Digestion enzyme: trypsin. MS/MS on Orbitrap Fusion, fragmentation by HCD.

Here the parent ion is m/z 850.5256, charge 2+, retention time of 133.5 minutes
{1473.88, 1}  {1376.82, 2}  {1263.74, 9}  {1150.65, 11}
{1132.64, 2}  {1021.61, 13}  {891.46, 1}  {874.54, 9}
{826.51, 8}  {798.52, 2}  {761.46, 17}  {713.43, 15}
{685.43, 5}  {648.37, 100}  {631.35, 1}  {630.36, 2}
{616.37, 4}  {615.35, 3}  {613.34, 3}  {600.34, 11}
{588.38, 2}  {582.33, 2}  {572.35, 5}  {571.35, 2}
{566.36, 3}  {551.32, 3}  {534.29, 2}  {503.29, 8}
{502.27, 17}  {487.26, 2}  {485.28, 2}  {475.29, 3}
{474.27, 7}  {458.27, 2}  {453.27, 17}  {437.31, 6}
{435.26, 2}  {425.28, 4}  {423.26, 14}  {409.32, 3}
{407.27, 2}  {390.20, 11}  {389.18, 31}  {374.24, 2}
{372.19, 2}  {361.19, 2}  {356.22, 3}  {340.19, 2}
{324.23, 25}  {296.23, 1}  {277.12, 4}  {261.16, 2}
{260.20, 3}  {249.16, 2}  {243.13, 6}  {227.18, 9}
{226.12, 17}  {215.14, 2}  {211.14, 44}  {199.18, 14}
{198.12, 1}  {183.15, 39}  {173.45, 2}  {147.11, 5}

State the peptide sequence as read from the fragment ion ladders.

Precursor: m/z 850.5256; charge: 2+; neutral mass: 1699.037 Da.

Take water plus a proton (19.018) as the start and read the y series from the C-terminus:
y1 147.11: +128.09 = K
y2 260.20: +113.09 = L/I
y3 423.26: +163.06 = Y
y4 551.32: +128.06 = Q
y5 648.37: +97.05 = P
y6 761.46: +113.09 = L/I
y7 874.54: +113.08 = L/I
y8 1021.61: +147.07 = F
y9 1150.65: +129.04 = E
y10 1263.74: +113.09 = L/I
y11 1376.82: +113.08 = L/I
y12 1473.88: +97.06 = P
The gap from the last y ion to the whole peptide (MH+) is 226.16, which corresponds to maybe L/I + L/I

We read the b series from the N-terminus, starting from a proton (1.007):
b2 227.18: +226.17 = maybe L/I + L/I
b3 324.23: +97.05 = P
b4 437.31: +113.08 = L/I
b(n) 826.51: +389.20 = unidentified residues

What the steps support is {226.17}PLLEFLLPQYLK; they leave the rest open. Leu and Ile weigh the same, so both are written L.

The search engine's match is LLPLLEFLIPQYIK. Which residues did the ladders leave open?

LL accounts for the 226.17 gap (calc. 226.168).
The peptide's calculated mass is 1699.032 Da.

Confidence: 99%
Ions assigned:
  648.37 y5
  211.14 int. LP
  183.15 int. LP-CO
  389.18 int. PQY
  324.23 b3
  453.27 int. PLLE
  226.12 int. PQ
  502.27 int. IPQY
  761.46 y6
  713.43 int. PLLEFL
  423.26 y3
  199.18 a2
  1021.61 y8
  390.20 int. LEF
  600.34 int. PLLEF
  1150.65 y9
  227.18 b2
  1263.74 y10
  874.54 y7
  503.29 int. LLEF
  826.51 b7
  437.31 b4
  243.13 int. LE
  147.11 y1
  277.12 int. EF
  409.32 a4
  260.20 y2
  356.22 int. LLE
  551.32 y4
  261.16 int. FL
  1376.82 y11
  534.29 y4-NH3
  372.19 int. LEF-H2O
  798.52 a7
  374.24 int. FLI
  1132.64 y9-H2O
  215.14 int. LE-CO
  1473.88 y12
  631.35 y5-NH3
  198.12 int. PQ-CO
  296.23 a3